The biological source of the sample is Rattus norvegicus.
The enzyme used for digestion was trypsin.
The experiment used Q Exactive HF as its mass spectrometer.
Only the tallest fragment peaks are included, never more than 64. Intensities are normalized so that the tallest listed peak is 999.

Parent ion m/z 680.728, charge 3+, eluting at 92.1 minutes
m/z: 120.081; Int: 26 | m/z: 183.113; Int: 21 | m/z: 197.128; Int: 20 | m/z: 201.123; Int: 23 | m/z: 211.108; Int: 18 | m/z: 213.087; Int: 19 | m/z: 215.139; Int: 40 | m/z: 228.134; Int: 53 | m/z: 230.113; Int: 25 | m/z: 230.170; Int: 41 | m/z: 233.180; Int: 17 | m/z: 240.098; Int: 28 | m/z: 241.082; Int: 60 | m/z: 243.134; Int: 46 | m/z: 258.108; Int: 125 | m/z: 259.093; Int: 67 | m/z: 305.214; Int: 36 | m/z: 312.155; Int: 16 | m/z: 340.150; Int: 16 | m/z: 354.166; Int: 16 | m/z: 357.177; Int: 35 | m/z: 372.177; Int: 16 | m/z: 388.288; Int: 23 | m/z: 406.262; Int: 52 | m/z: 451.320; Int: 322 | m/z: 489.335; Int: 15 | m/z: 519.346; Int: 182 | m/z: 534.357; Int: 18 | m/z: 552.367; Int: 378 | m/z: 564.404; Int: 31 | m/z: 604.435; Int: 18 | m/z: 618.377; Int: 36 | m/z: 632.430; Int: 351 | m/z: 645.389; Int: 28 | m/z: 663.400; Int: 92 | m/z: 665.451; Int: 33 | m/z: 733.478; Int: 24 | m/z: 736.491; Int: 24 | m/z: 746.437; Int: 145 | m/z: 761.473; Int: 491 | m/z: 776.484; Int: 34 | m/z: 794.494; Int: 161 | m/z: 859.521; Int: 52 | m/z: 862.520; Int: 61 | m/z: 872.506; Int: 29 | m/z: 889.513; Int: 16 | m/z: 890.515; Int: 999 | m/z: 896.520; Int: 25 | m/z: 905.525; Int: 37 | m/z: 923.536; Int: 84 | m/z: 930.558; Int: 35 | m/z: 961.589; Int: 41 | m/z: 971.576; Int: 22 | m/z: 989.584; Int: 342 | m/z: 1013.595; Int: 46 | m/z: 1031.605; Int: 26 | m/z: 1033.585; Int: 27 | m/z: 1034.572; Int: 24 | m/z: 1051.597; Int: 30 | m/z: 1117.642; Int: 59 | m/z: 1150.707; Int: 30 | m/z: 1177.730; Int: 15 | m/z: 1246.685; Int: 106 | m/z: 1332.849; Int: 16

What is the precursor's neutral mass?
(m/z − 1.00728) × 3 = 2039.162 Da.

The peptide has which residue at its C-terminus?
Lysine, i.e. K.

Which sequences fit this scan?
[TMTpro]-TLLEEVQELETK[TMTpro], probability 99%

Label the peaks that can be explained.
215.139,internal LE-CO
228.134,internal VQ
230.113,internal QE-CO
240.098,internal QE-H2O
241.082,internal EE-H2O
243.134,internal LE
258.108,internal QE
259.093,internal EE
305.214,whole tag
354.166,internal LEE-H2O
357.177,internal EVQ
372.177,internal LEE
406.262,b1+
451.320,y1+
519.346,b2+
534.357,y2-H2O+
552.367,y2+
604.435,a3+
632.430,b3+
663.400,y3-H2O+
733.478,a4+
761.473,b4+
776.484,y4-H2O+
794.494,y4+
862.520,a5+
872.506,b5-H2O+
890.515,b5+
905.525,y5-H2O+
923.536,y5+
961.589,a6+
971.576,b6-H2O+
989.584,b6+
1033.585,y6-H2O+
1034.572,y6-NH3+
1051.597,y6+
1117.642,b7+
1246.685,b8+

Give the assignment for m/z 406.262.
m/z: 406.262 | Ion: b1+ | Description: the first residue (T), charge 1+

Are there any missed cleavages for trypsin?
No missed cleavages.

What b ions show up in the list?
b1, b2, b3, b4, b5, b6, b7 and b8.

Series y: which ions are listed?
y1, y2, y4, y5 and y6.